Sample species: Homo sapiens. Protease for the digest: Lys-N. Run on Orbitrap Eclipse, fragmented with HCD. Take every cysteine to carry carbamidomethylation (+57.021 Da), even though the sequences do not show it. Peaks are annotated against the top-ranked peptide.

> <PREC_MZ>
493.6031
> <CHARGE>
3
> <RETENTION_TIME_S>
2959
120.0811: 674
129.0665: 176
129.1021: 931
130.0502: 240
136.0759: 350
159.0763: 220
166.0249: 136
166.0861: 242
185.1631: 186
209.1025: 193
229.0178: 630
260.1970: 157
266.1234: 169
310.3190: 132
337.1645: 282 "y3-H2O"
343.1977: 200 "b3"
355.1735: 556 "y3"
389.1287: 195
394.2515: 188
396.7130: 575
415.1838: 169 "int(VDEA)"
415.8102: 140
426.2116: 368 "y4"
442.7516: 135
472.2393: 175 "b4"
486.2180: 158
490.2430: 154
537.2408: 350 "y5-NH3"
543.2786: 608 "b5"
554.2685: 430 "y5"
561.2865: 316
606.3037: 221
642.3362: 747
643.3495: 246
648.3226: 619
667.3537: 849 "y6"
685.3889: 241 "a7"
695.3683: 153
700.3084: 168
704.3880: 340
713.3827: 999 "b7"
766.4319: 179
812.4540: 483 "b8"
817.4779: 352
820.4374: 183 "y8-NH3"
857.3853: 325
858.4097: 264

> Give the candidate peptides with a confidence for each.
KVDEAVAVLQAHQA (0.99)

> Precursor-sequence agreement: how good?
The calculated m/z is 493.6036, so the error is -1.0 ppm.

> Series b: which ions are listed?
b3, b4, b5, b7 and b8.

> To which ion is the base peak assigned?
The ion observed at m/z 713.3827 is b7. It represents the first 7 residues (KVDEAVA), charge 1+.